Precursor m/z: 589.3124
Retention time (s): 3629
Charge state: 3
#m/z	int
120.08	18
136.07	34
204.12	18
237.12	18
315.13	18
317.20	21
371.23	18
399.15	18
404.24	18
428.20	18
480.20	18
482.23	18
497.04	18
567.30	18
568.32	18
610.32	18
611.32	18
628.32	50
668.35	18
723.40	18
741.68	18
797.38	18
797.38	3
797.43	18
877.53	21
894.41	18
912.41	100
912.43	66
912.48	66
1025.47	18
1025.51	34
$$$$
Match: LSLGEQILDETYSLGK
Estimated confidence: very high, 99%
Elemental formula: C78H128N18O28; Explained intensity: 49%; Backbone bonds with an ion: 9 of 15; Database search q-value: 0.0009; Residues the ladder does not order: L1-G4, E5-Q6, S13-L14, G15-K16
Fragment annotation:
m/z 912.43: y8
m/z 628.32: b6
m/z 136.07: imm(Y)
m/z 1025.51: y9
m/z 204.12: y2
m/z 315.13: internal GEQ
m/z 371.23: b4
m/z 404.24: y4
m/z 428.20: internal LGEQ
m/z 567.30: y5
m/z 610.32: b6-H2O
m/z 611.32: b6-NH3
m/z 668.35: y6
m/z 723.40: b7-H2O
m/z 894.41: y8-H2O
m/z 797.38: y7

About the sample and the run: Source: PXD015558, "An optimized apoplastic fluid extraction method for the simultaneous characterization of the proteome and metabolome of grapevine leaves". This one is from Vitis vinifera. Proteins were subjected to digestion with trypsin. Data were collected on TripleTOF 6600.